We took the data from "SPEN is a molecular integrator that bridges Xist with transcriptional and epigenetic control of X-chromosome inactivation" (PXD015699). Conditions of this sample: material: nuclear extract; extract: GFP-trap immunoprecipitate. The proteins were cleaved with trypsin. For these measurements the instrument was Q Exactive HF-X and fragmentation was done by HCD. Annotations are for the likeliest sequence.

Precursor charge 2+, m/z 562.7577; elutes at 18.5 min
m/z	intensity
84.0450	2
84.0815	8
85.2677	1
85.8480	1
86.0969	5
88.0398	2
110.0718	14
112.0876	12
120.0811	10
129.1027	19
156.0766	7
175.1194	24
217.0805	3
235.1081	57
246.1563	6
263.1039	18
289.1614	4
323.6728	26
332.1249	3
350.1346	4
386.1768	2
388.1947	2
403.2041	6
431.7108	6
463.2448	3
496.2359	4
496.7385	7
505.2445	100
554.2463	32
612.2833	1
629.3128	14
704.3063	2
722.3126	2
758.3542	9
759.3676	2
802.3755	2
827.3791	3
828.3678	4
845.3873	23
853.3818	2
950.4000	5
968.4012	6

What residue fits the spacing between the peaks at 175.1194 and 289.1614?
The gap comes to 114.0420. The residue that fits is asparagine (N), residue mass 114.0429.

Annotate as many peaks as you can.
84.0450 Imm-E-H2O; 88.0398 a_1; 112.0876 Imm-R-NH3; 120.0811 Imm-F; 175.1194 y_1; 217.0805 internal SE; 235.1081 a_2; 263.1039 b_2; 289.1614 y_2; 323.6728 y_5²⁺; 332.1249 b_3-H2O; 350.1346 b_3; 386.1768 y_3-NH3; 388.1947 y_6²⁺; 403.2041 y_3; 431.7108 y_7²⁺; 496.2359 y_8-H2O²⁺; 505.2445 y_8²⁺; 554.2463 parent-NH3²⁺; 629.3128 y_5-NH3; 704.3063 b_6-H2O; 722.3126 b_6; 758.3542 y_6-NH3; 845.3873 y_7-NH3; 950.4000 b_8

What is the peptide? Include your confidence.
DFSESRNNR
Confidence: 99%

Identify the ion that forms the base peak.
The peak at m/z 505.2445 belongs to y_8²⁺, i.e. the last 8 residues (FSESRNNR), charge 2+.

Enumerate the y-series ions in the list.
y1, y2, y3, y5, y6, y7 and y8.